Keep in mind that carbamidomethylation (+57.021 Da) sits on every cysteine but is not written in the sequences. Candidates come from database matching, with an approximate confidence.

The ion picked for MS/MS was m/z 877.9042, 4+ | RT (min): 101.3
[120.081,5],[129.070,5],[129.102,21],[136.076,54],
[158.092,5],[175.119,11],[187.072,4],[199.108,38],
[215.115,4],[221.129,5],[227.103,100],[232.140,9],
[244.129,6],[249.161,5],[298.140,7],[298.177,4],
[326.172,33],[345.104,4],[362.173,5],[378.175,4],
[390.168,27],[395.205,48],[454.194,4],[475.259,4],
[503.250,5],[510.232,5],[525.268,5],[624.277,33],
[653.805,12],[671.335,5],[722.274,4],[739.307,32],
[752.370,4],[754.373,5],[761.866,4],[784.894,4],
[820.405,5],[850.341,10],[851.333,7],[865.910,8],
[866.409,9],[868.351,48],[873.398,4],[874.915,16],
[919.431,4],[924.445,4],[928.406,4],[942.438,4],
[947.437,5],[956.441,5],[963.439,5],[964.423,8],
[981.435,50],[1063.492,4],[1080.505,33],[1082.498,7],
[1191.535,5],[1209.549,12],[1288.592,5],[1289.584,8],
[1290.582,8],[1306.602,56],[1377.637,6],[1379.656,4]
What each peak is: 175.119 y1 +R, 232.140 y2 +G, 395.205 y3 +Y, 510.232 y4 +D, 624.277 y5 +N, 739.307 y6 +D, 868.351 y7 +E, 981.435 y8 +L, 1080.505 y9 +V, 1209.549 y10 +E, 1306.602 y11 +P, 653.805 y11^2+, 1377.637 y12 +A, 187.072 b2 +EG, 671.335 b7, 928.406 b17^2+, 158.092 y1-NH3, 215.115 y2-NH3, 378.175 y3-NH3, 722.274 y6-NH3, 850.341 y7-H2O, 851.333 y7-NH3, 963.439 y8-H2O, 964.423 y8-NH3, 1063.492 y9-NH3, 1191.535 y10-H2O, 1288.592 y11-H2O, 1289.584 y11-NH3, 525.268 b5-H2O, 754.373 b8-H2O, 919.431 b17-H2O^2+, 873.398 precursor-H2O^4+, 199.108 TP internal, 227.103 PE internal, 244.129 KD internal, 298.140 APE internal, 326.172 PEV internal, 345.104 DND internal, 390.168 PEY internal, 503.250 PEYL internal, 120.081 immonium F, 136.076 immonium Y, 1290.582 y11-NH3 isotope
Candidate: EGIKDGATM[Dioxidation]KTFCGTPEYLAPEVLEDNDYGR (confidence 0.45)
Measured neutral mass: 3507.588 Da

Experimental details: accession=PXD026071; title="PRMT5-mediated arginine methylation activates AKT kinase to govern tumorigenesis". Species: Homo sapiens. Sample conditions: strain: HEK293T; material: cells; genotype: HA-AKT1 overexpression; time: 48 h post transfection; extract: HA immunoprecipitation, AKT1 gel band. The proteins had been digested by trypsin. The spectra come from Orbitrap Fusion Lumos, and fragmentation was by HCD.